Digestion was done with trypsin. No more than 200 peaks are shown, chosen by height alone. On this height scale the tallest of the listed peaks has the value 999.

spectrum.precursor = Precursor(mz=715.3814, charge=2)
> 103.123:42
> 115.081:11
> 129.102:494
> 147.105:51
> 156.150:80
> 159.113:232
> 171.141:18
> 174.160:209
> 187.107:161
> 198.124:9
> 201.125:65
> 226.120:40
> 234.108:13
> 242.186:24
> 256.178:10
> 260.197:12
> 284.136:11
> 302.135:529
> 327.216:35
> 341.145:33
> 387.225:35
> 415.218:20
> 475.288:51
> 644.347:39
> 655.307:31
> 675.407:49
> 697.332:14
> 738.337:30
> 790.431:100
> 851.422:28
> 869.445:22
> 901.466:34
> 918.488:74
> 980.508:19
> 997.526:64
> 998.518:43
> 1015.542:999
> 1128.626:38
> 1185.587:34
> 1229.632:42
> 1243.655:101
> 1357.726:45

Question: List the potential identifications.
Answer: SVDLPQDTVNTLK
Confidence: secure, 99%

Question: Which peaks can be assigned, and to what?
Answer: 129.102 (y1-H2O); 159.113 (a2); 187.107 (b2); 198.124 (internal PQ-CO); 201.125 (internal TV); 226.120 (internal PQ); 242.186 (y2-H2O); 260.197 (y2); 302.135 (b3); 341.145 (internal PQD); 387.225 (a4); 415.218 (b4); 475.288 (y4); 655.307 (internal PQDTVN); 675.407 (y6); 738.337 (b7-NH3); 790.431 (y7); 901.466 (y8-NH3); 918.488 (y8); 997.526 (y9-H2O); 1015.542 (y9); 1128.626 (y10); 1243.655 (y11)

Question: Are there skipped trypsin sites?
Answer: None were missed.

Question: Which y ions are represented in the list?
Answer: y2, y4, y6, y7, y8, y9, y10 and y11.

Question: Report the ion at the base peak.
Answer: Ion y9 is the peak at m/z 1015.542: the last 9 residues (PQDTVNTLK), charge 1+.

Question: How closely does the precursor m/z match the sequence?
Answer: Since the calculated m/z is 715.3803, the error works out to +1.6 ppm.